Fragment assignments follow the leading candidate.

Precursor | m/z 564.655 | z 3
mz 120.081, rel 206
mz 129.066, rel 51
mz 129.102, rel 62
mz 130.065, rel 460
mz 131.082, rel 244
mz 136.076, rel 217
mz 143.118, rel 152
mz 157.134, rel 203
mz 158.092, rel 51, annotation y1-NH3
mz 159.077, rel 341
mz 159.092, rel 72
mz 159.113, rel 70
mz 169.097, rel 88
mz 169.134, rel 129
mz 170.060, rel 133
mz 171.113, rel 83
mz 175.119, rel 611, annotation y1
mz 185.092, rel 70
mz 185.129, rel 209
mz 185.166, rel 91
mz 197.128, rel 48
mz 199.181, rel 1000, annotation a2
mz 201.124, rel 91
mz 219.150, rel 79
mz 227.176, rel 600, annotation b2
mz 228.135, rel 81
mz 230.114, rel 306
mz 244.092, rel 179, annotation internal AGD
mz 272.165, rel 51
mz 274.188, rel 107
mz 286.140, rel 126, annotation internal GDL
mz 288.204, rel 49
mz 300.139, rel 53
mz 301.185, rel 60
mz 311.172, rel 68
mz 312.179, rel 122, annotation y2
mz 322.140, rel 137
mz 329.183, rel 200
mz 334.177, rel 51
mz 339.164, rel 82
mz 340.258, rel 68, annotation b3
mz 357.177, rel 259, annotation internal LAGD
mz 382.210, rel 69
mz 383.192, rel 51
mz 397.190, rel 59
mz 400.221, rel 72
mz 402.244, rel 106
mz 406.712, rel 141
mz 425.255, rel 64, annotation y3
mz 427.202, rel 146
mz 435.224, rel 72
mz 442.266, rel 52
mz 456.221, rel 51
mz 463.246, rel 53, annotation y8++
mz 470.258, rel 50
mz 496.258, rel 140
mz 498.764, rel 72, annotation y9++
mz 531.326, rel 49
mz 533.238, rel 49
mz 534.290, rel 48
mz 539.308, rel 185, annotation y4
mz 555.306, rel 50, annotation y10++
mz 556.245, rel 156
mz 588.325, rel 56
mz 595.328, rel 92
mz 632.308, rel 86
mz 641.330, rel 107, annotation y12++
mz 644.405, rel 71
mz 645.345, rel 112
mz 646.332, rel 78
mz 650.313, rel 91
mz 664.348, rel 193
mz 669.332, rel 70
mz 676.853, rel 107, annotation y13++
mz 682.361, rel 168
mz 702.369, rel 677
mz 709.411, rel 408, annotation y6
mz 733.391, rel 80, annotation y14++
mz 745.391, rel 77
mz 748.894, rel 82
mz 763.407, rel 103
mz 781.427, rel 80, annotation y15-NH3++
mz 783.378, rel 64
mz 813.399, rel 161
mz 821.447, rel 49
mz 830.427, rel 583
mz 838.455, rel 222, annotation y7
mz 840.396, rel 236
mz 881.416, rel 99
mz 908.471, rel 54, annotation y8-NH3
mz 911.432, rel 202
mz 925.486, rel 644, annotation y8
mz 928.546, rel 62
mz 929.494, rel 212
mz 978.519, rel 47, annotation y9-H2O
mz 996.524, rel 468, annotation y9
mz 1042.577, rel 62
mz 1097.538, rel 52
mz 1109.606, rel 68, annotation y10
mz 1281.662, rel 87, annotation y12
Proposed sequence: LLLAGDLASEGINLHR [confident]
Molecular formula: C74H126N22O23
Calculated mass: 1690.9366 Da
Bond coverage: 12 of 15
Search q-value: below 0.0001
Source protein: ATP-dependent helicase (FRAAL6332, Q0RC72)
Protein positions: 502-517
Neutral mass: 1690.943 Da
Residues the ladder does not order: G5-D6, G11-I12
Likely co-fragmented peptide: SAAVTGYLVQGGWQVR, 3+, precursor 564.63. Ions: b2 = 159.077 | b3 = 230.114 | y2 = 274.188 | b4 = 329.183 | y3 = 402.244 | y4 = 588.325 | y5 = 645.345 | b7 = 650.313 | y6 = 702.369 | y7 = 830.427 | y8 = 929.494 | y9 = 1042.577

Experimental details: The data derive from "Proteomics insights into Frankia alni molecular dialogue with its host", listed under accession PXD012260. Sample origin: Frankia alni ACN14a. The sample: strain: ACN14a. Peptides were produced with trypsin as the protease. The instrument was Q Exactive.